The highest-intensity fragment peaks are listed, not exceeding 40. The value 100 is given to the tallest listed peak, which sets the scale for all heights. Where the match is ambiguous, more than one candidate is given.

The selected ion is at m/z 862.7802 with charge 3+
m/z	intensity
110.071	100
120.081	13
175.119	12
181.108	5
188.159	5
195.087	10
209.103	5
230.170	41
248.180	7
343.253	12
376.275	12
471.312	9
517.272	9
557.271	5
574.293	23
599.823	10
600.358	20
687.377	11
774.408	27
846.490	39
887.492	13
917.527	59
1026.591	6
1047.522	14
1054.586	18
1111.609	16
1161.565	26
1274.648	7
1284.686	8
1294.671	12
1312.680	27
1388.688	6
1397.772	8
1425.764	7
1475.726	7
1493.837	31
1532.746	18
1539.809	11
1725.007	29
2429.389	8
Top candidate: [TMT6plex]-LQEFVAHGSNINC[Carbamidomethyl]LSLGPSTGR
ID confidence: firm
Chemical formula: C108[13C]4H181N32[15N]O35S
Error: -1.4 ppm
Explained intensity: 87%
Protein's organism: Nematostella vectensis
Residues whose order the peaks leave open: F4-V5, P18-G21
Peak assignments: 110.071 imm. H, 120.081 imm. F, 175.119 y1, 181.108 internal AH-CO, 195.087 internal HG, 209.103 internal AH, 230.170 intact tag, 343.253 b1, 471.312 b2, 517.272 y5, 557.271 y6-NH3, 574.293 y6, 599.823 b9++, 600.358 b3, 687.377 y7, 774.408 y8, 846.490 b5, 887.492 y9, 917.527 b6, 1026.591 a7, 1047.522 y10, 1054.586 b7, 1111.609 b8, 1161.565 y11, 1274.648 y12, 1284.686 a10, 1294.671 b10-H2O, 1312.680 b10, 1388.688 y13, 1397.772 a11, 1425.764 b11, 1475.726 y14, 1532.746 y15, 1539.809 b12

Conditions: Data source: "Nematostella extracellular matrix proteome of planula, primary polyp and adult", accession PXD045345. The biological source of the sample is Nematostella vectensis. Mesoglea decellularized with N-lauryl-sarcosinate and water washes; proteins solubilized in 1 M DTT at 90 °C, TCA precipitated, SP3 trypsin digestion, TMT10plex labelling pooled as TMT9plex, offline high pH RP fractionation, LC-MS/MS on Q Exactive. Experimental condition: material: decellularized mesoglea (extracellular matrix). Digestion of the proteins employed trypsin. Recorded on Q Exactive.